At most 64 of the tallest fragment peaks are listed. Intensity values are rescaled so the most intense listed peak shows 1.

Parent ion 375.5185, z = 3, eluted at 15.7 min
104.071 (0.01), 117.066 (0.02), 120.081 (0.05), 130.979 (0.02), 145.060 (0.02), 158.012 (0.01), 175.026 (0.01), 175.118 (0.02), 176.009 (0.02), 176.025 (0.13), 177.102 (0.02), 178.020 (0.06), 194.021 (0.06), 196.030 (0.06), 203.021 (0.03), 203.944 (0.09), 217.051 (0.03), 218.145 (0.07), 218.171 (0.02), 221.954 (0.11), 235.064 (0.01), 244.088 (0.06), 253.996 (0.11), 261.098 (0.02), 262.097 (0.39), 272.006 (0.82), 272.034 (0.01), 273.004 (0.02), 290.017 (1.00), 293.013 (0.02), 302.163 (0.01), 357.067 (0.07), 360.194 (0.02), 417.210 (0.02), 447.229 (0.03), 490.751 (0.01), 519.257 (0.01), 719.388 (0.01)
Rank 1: SGFNSK(+57.02)SGQR [uncertain, 40%]
Fragment matches:
104.071 (0.01) [?], 117.066 (0.02) [a2], 120.081 (0.05) [imm(F)], 130.979 (0.02) [?], 145.060 (0.02) [b2], 158.012 (0.01) [?], 175.026 (0.01) [?], 175.118 (0.02) [y1], 176.009 (0.02) [?], 176.025 (0.13) [?], 177.102 (0.02) [?], 178.020 (0.06) [?], 194.021 (0.06) [?], 196.030 (0.06) [?], 203.021 (0.03) [?], 203.944 (0.09) [?], 217.051 (0.03) [?], 218.145 (0.07) [?], 218.171 (0.02) [?], 221.954 (0.11) [?], 235.064 (0.01) [?], 244.088 (0.06) [?], 253.996 (0.11) [?], 261.098 (0.02) [?], 262.097 (0.39) [?], 272.006 (0.82) [?], 272.034 (0.01) [?], 273.004 (0.02) [?], 290.017 (1.00) [?], 293.013 (0.02) [?], 302.163 (0.01) [?], 357.067 (0.07) [?], 360.194 (0.02) [y3], 417.210 (0.02) [y7^2+], 447.229 (0.03) [y4], 490.751 (0.01) [y8^2+], 519.257 (0.01) [y9^2+], 719.388 (0.01) [y6]

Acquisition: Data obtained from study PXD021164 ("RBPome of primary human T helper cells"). Species: Homo sapiens. Experimental condition: material: CD4+ T helper cells (TH0 culture); treatment: UV crosslinking; extract: oligo-dT RNA interactome capture eluate, RNase treated. Peptides were produced with trypsin as the protease. Acquisition: HCD on Q Exactive HF.